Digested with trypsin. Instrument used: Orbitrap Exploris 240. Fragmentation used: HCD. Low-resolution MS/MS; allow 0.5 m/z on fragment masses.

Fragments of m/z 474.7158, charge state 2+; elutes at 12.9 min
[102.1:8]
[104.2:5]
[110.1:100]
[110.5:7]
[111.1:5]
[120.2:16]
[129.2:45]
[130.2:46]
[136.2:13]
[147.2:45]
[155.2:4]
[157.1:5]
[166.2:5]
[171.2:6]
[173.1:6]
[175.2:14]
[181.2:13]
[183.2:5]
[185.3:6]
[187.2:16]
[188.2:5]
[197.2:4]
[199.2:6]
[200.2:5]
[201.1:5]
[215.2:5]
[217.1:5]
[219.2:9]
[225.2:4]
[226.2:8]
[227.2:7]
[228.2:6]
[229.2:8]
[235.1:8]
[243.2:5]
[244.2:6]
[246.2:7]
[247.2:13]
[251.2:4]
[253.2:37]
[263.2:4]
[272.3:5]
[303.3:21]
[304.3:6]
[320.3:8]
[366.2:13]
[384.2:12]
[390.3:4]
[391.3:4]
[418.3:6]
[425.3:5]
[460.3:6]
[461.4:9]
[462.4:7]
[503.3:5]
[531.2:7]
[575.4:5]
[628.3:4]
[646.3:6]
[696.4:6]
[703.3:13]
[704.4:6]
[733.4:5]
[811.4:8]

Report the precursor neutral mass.
With 1.00728 as the proton mass, (m/z − 1.00728) × 2 = 947.417 Da.

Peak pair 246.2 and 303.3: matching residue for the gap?
The match is glycine (G): gap 57.1, residue mass 57.0.

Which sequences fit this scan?
HDMFDGVK
Chance of being right: 0.99

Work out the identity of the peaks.
130.2 y(1)-17; 147.2 y(1); 129.2 y(1)-18; 253.2 b(2); 303.3 y(3); 120.2 F immonium; 703.3 b(6); 366.2 b(3)-18; 384.2 b(3); 229.2 y(2)-17; 235.1 b(2)-18; 811.4 y(7); 531.2 b(4); 246.2 y(2); 646.3 b(5); 704.4 b(6)+i; 696.4 y(6); 418.3 y(4); 104.2 M immonium; 503.3 a(4); 628.3 b(5)-18; 225.2 a(2)

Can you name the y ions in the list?
y1, y2, y3, y4, y6 and y7.

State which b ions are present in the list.
b2, b3, b4, b5 and b6.